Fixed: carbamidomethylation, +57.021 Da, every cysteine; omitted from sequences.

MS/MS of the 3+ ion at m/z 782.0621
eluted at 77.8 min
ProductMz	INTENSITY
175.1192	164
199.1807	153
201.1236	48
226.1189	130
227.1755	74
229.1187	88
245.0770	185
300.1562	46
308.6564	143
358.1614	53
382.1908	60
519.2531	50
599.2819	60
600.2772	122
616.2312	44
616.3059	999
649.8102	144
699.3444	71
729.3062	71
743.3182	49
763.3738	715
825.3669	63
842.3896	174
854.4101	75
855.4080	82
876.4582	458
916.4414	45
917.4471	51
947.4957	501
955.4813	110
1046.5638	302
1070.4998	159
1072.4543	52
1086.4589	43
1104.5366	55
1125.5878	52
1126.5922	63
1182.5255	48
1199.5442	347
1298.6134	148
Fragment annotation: {"y1": 175.1192, "y4": 519.2531, "y5": 616.3059, "y5^2": 308.6564, "y6": 763.3738, "y6^2": 382.1908, "y7": 876.4582, "y8": 947.4957, "y9": 1046.5638, "b2": 227.1755, "b7": 743.3182, "b8": 842.3896, "b9": 955.4813, "b10": 1070.4998, "b11": 1199.5442, "b12": 1298.6134, "y5-17": 599.2819, "b8-17": 825.3669, "b11-17": 1182.5255, "a2": 199.1807, "int. ID-28": 201.1236, "int. PQ": 226.1189, "int. ID": 229.1187, "int. DE": 245.0770, "int. IDE": 358.1614}
Leading candidate: LIDGNDDVIDEVVALFPQTDR (99%)
PTMs: none | Formula: C102H162N26O37 | Theoretical neutral mass: 2343.1594 Da | Mass error: +2.2 ppm | Matched intensity: 84% | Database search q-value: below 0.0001 | Protein match: Dual-action ribosomal maturation protein DarP (darP, Q7N042) | Taxon: Photorhabdus laumondii | Precursor neutral mass: 2343.164 Da | Order not shown by the fragments: D3-D7, Q18-D20

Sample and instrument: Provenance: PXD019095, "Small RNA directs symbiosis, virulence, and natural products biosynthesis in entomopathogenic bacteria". The sample derives from Photorhabdus laumondii. Cleavage enzyme: trypsin. Which instrument? Q Exactive.